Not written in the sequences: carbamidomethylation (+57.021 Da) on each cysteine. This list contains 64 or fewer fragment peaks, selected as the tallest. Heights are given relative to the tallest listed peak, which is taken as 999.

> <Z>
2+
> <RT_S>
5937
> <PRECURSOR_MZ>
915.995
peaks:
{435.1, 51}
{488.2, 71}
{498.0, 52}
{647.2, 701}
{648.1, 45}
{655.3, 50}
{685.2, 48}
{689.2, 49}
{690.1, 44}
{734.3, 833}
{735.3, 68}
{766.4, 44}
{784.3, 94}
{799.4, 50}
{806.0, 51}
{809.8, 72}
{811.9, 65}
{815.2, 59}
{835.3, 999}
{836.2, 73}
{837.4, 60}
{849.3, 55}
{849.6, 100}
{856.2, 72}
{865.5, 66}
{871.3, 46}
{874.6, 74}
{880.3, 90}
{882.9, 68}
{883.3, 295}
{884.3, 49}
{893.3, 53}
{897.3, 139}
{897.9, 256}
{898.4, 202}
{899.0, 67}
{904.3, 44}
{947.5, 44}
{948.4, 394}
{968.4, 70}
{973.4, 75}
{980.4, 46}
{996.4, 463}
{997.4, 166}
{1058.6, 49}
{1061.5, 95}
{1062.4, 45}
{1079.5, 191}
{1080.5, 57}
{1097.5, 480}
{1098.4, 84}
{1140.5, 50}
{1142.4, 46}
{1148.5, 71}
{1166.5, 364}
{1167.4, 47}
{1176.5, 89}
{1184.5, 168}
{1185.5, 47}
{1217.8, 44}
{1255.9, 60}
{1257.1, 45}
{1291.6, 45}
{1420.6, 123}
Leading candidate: VIVVEDDLITSPDFLR
ID confidence: confident
Elemental formula: C83H135N19O27
Cleavages seen: 10 of 15
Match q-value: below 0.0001
Stretches of unproven order: V1-I2, P12-D13, F14-R16
Fragment ions:
* 435.1 = y3
* 647.2 = y5
* 734.3 = y6
* 835.3 = y7
* 948.4 = y8
* 1061.5 = y9
* 1176.5 = y10
* 1291.6 = y11
* 1420.6 = y12
* 809.8 = y14++
* 655.3 = b6
* 883.3 = b8
* 996.4 = b9
* 1097.5 = b10
* 1184.5 = b11
* 1079.5 = b10-H2O
* 1166.5 = b11-H2O
* 648.1 = y5 isotope
* 735.3 = y6 isotope
* 836.2 = y7 isotope
* 884.3 = b8 isotope
* 997.4 = b9 isotope
* 1062.4 = y9 isotope
* 1080.5 = b10-H2O isotope
* 1098.4 = b10 isotope
* 1167.4 = b11-H2O isotope
* 1185.5 = b11 isotope

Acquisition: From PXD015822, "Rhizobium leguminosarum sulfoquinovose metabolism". Species: Rhizobium cf. leguminosarum. Sample details: material: whole cell lysate; treatment: sulfoquinovose. Peptides were produced with trypsin as the protease. The instrument in this experiment was LTQ Orbitrap Elite; ions were fragmented by CID. Low-resolution MS/MS; allow 0.5 m/z on fragment masses.